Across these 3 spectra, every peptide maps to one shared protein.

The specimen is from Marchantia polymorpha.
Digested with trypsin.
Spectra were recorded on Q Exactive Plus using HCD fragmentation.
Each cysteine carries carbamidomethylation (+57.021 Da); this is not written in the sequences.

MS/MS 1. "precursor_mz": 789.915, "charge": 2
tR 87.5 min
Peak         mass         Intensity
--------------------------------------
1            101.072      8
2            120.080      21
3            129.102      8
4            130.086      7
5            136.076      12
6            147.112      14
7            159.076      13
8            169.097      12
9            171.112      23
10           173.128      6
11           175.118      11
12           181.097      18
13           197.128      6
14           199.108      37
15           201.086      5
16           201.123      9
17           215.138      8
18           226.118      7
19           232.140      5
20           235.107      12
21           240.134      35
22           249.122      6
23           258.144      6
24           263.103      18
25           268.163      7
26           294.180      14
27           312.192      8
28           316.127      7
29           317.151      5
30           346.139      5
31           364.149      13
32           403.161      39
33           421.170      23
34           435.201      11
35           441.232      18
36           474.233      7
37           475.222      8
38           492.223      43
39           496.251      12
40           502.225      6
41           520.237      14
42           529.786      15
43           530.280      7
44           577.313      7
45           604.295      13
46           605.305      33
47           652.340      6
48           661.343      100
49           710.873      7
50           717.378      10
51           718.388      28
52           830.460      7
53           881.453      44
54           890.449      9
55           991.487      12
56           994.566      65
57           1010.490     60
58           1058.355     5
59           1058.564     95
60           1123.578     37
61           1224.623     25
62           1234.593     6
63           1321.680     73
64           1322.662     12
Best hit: ASVPTIEYLLGCGAK [99%]
Peak assignments: 147.112 y1 | 435.201 y4 | 492.223 y5 | 605.305 y6 | 718.388 y7 | 881.453 y8 | 441.232 y8++ | 1010.490 y9 | 1123.578 y10 | 1224.623 y11 | 1321.680 y12 | 661.343 y12++ | 710.873 y13++ | 159.076 b2 | 258.144 b3 | 129.102 y1-H2O | 130.086 y1-NH3 | 201.123 y2-NH3 | 604.295 y11-NH3++ | 652.340 y12-H2O++ | 240.134 b3-H2O | 171.112 LG internal | 181.097 PT-H2O internal | 197.128 VP internal | 199.108 PT internal | 215.138 TI internal | 294.180 PTI-H2O internal | 312.192 PTI internal | 717.378 PTIEYL internal | 136.076 imm Y

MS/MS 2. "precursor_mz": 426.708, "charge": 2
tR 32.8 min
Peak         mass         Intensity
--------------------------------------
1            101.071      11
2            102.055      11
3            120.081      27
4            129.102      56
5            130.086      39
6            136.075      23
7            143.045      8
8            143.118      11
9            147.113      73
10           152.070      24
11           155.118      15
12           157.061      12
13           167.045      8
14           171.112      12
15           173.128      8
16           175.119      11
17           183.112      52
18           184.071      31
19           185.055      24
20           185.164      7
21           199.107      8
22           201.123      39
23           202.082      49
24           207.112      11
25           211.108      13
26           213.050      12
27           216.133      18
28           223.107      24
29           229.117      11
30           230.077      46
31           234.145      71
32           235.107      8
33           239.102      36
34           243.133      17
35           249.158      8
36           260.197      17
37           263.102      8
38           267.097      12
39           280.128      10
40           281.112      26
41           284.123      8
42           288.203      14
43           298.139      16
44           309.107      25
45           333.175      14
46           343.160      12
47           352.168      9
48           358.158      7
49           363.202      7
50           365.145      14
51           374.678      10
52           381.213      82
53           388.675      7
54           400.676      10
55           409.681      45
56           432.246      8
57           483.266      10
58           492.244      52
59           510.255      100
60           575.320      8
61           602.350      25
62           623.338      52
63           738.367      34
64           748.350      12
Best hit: NDLEFSK [99%]
Peak assignments: 147.113 y1 | 234.145 y2 | 381.213 y3 | 510.255 y4 | 623.338 y5 | 738.367 y6 | 230.077 b2 | 343.160 b3 | 129.102 y1-H2O | 130.086 y1-NH3 | 216.133 y2-H2O | 363.202 y3-H2O | 492.244 y4-H2O | 213.050 b2-NH3 | 202.082 a2 | 201.123 DL-CO internal | 207.112 FS-CO internal | 229.117 DL internal | 235.107 FS internal | 243.133 LE internal | 358.158 DLE internal | 102.055 imm E | 120.081 imm F

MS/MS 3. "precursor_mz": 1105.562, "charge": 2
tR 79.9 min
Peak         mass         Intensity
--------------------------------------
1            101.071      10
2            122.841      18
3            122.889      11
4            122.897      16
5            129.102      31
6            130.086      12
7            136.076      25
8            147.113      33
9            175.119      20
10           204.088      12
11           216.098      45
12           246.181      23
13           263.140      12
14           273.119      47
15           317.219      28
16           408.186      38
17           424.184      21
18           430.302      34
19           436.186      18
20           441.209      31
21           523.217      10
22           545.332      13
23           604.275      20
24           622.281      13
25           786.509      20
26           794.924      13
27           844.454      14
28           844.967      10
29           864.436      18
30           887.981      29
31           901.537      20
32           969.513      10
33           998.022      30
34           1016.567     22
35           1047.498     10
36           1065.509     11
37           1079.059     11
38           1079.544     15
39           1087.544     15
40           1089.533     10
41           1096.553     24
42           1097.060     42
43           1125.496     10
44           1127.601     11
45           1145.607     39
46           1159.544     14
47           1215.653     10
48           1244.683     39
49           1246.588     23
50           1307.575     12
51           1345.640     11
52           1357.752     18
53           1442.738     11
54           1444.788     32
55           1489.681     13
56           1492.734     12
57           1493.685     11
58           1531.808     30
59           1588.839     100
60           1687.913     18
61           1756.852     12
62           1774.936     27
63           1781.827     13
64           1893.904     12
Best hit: SQGYSVGSSLVEDDKLDLAVK [99%]
Peak assignments: 147.113 y1 | 246.181 y2 | 317.219 y3 | 430.302 y4 | 545.332 y5 | 786.509 y7 | 901.537 y8 | 1016.567 y9 | 1145.607 y10 | 1244.683 y11 | 1357.752 y12 | 1444.788 y13 | 1531.808 y14 | 1588.839 y15 | 794.924 y15++ | 1687.913 y16 | 844.454 y16++ | 1774.936 y17 | 887.981 y17++ | 969.513 y18++ | 998.022 y19++ | 216.098 b2 | 273.119 b3 | 436.186 b4 | 523.217 b5 | 622.281 b6 | 1065.509 b11 | 1893.904 b18 | 129.102 y1-H2O | 130.086 y1-NH3 | 1127.601 y10-H2O | 604.275 b6-H2O | 1047.498 b11-H2O | 408.186 a4 | 1096.553 p-H2O++ | 1097.060 p-NH3++ | 101.071 imm Q | 136.076 imm Y

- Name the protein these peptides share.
  Phosphoglycerate kinase (AXG93_1543s1030, A0A176VXE6).

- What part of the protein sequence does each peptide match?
  ASVPTIEYLLGCGAK (140-154), NDLEFSK (227-233), SQGYSVGSSLVEDDKLDLAVK (330-350).

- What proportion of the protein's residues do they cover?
  9%, that is 43 of 502 residues.